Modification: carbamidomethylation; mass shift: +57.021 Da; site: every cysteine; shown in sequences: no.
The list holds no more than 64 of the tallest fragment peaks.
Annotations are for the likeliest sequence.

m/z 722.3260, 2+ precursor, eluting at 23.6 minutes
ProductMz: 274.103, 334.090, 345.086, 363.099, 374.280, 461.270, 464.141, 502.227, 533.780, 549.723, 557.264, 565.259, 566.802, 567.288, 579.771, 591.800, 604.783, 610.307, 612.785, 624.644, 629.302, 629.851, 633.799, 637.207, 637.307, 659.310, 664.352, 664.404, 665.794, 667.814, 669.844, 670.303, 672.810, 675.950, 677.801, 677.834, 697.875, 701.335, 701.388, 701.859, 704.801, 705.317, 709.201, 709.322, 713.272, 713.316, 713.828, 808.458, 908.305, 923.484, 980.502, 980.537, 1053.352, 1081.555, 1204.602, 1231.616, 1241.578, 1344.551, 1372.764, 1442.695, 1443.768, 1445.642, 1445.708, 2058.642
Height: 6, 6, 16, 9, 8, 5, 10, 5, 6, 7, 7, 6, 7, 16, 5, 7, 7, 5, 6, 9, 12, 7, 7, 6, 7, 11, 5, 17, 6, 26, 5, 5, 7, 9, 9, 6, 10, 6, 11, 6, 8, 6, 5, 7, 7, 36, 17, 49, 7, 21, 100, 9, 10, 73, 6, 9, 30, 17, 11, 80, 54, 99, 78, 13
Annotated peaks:
mz,ion
664.404,y(6)
808.458,y(8) +SG
923.484,y(9) +D
980.502,y(10) +G
1081.555,y(11) +T
1241.578,y(12) +C
363.099,b(3) +DSC
464.141,b(4) +T
908.305,b(10)
612.785,y(12)-NH3 2+
345.086,b(3)-H2O
1053.352,b(11)-H2O
713.316,parent-H2O 2+
274.103,internal TGD
Possible sequences: {"DSCTGDSGGAYILK": "confident"}
Molecular formula: C59H94N16O24S; Precursor error: +1.9 ppm; Explained intensity: 36%; Measured neutral mass: 1442.637 Da; Order taken from the database: D1-S2, S7-G8, G9-A10, Y11-K14

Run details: Sample details: organism: Oncorhynchus mykiss. Peptides were generated by digestion with trypsin. The data come from timsTOF Pro.